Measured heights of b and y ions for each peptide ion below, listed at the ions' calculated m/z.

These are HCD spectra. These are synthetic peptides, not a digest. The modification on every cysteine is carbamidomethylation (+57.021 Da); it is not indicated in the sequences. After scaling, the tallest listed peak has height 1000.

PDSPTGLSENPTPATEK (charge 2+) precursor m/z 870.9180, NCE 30
m=147.113;h=239 y1
m=213.087;h=360 b2
m=300.119;h=533 b3
m=377.203;h=168 y3
m=545.293;h=1000 y5
m=668.325;h=247 b7
m=721.362;h=475 y14^2+
m=743.393;h=638 y7
m=764.878;h=160 y15^2+
m=857.436;h=233 y8
m=986.479;h=247 y9
m=1073.511;h=565 y10
m=1186.595;h=168 y11
m=1243.616;h=214 y12
m=1344.664;h=247 y13
m=1441.717;h=152 y14

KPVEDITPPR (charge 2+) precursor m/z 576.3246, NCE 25
m=226.155;h=183 b2
m=325.223;h=98 b3
m=369.224;h=218 y3
m=454.266;h=71 b4
m=470.272;h=172 y4
m=512.277;h=1000 y9^2+
m=569.293;h=209 b5
m=583.356;h=213 y5
m=682.377;h=69 b6
m=698.383;h=144 y6
m=783.425;h=196 b7
m=827.426;h=317 y7
m=926.494;h=322 y8
m=1023.547;h=733 y9

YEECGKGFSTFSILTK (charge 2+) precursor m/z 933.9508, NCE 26
m=147.113;h=164 y1
m=248.160;h=588 y2
m=293.113;h=281 b2
m=361.245;h=532 y3
m=422.156;h=192 b3
m=474.329;h=132 y4
m=561.361;h=135 y5
m=582.186;h=202 b4
m=639.208;h=69 b5
m=697.290;h=124 b12^2+
m=708.429;h=109 y6
m=723.376;h=560 y13^2+
m=753.832;h=42 b13^2+
m=767.303;h=348 b6
m=787.898;h=970 y14^2+
m=809.477;h=63 y7
m=810.374;h=57 b14^2+
m=824.324;h=129 b7
m=852.419;h=263 y15^2+
m=860.898;h=172 b15^2+
m=896.509;h=400 y8
m=971.393;h=220 b8
m=1043.577;h=156 y9
m=1058.425;h=50 b9
m=1100.599;h=1000 y10
m=1228.694;h=128 y11
m=1285.715;h=270 y12
m=1306.541;h=53 b11
m=1393.573;h=44 b12
m=1445.746;h=65 y13
m=1506.657;h=126 b13
m=1574.788;h=44 y14
m=1619.741;h=122 b14

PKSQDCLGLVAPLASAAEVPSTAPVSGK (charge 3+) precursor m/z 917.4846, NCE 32
m=147.113;h=25 y1
m=157.097;h=12 b3^2+
m=204.134;h=43 y2
m=226.155;h=72 b2
m=291.166;h=200 y3
m=313.187;h=19 b3
m=390.235;h=24 y4
m=422.232;h=162 y9^2+
m=443.708;h=9 b8^2+
m=487.287;h=776 y5
m=500.250;h=45 b9^2+
m=536.288;h=38 y11^2+
m=549.784;h=33 b10^2+
m=556.273;h=45 b5
m=558.325;h=130 y6
m=571.806;h=14 y12^2+
m=585.303;h=70 b11^2+
m=633.829;h=45 b12^2+
m=659.372;h=78 y7
m=690.371;h=30 b13^2+
m=716.303;h=26 b6
m=725.890;h=17 b14^2+
m=746.404;h=74 y8
m=769.406;h=16 b15^2+
m=791.428;h=28 y17^2+
m=804.924;h=16 b16^2+
m=829.387;h=71 b7
m=840.443;h=21 b17^2+
m=843.457;h=1000 y9
m=886.409;h=86 b8
m=904.964;h=14 b18^2+
m=942.525;h=149 y10
m=954.498;h=14 b19^2+
m=999.493;h=135 b9
m=1071.568;h=127 y11
m=1098.561;h=140 b10
m=1142.605;h=165 y12
m=1169.598;h=256 b11
m=1213.642;h=31 y13
m=1300.674;h=48 y14
m=1302.671;h=19 b27^2+
m=1371.711;h=30 y15
m=1379.735;h=18 b13
m=1450.772;h=19 b14